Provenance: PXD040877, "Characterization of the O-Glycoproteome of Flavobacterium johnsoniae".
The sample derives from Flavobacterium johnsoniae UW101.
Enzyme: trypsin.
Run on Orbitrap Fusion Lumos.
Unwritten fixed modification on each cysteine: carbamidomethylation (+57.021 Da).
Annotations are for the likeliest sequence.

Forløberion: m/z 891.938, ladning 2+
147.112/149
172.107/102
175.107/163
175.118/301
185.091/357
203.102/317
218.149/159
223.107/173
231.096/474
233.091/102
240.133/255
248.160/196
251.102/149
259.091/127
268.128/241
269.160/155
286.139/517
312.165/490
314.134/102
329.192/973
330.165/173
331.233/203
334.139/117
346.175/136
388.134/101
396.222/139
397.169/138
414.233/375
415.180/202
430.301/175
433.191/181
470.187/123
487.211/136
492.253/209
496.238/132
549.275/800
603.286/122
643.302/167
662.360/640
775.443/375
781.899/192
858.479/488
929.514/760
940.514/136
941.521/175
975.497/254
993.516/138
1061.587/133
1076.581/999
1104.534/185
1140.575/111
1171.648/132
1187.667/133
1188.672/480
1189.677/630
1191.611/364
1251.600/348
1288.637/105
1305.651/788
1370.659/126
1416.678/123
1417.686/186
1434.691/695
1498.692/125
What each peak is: 175.118 (y1) | 312.165 (y3-NH3) | 329.192 (y3) | 334.139 (internal DFA) | 396.222 (b4-H2O) | 414.233 (b4) | 487.211 (internal KEND) | 492.253 (y4) | 549.275 (y5) | 643.302 (b6) | 662.360 (y6) | 775.443 (y7) | 858.479 (y8-CH4SO) | 929.514 (y9-CH4SO) | 993.516 (y9) | 1076.581 (y10-CH4SO) | 1140.575 (y10) | 1191.611 (y11-CH4SO) | 1305.651 (y12-CH4SO) | 1434.691 (y13-CH4SO) | 1498.692 (y13)
Ranking:
1) GVKENDFAM[+15.9949]ILGYPGR [very high]
Mods: oxidation on M9
Elemental formula: C79H123N21O24S
Monoisotopic mass: 1781.8771 Da
Explained intensity: 51%
Bonds covered: 10 of 15
Protein match: Dipeptidyl-peptidase (Fjoh_0416, A5FMW8)
Residues: 256-271
Precursor neutral mass: 1781.861 Da
Stretches of unproven order: G1-K3, N5-D6, A8-M9, P14-G15